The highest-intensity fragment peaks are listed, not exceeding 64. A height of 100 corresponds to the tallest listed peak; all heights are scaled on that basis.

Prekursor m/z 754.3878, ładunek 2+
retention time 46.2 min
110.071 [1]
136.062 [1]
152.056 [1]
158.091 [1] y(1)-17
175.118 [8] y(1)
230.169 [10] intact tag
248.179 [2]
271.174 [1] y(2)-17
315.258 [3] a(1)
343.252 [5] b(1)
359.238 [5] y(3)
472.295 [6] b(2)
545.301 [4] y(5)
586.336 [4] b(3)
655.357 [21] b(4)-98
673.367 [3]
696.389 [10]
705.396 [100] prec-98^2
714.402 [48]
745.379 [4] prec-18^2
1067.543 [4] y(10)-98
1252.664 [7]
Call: [TMT6plex]-LENS[Phospho]PLGEALR
Match confidence: 0.99
Close rivals: nothing close
Formula: C59[13C]4H108N16[15N]O23P
Matched intensity: 71%
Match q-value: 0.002
Protein: OCIA domain-containing protein 1 (OCIAD1, Q9NX40)
Location: 105-115
Species: Homo sapiens
Measured neutral mass: 1506.761 Da

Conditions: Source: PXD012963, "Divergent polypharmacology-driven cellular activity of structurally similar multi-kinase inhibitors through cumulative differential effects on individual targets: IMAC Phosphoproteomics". organism=Homo sapiens. Sample details: strain: NCI-H1155; material: cells; health: lung cancer cell line; dose: 1 µM; time: 3 h; extract: IMAC phosphopeptide enrichment; tmt channels: DMSO vehicle, foretinib, cabozantinib (duplicates each). The peptides come from proteins digested with trypsin. Recorded on Q Exactive.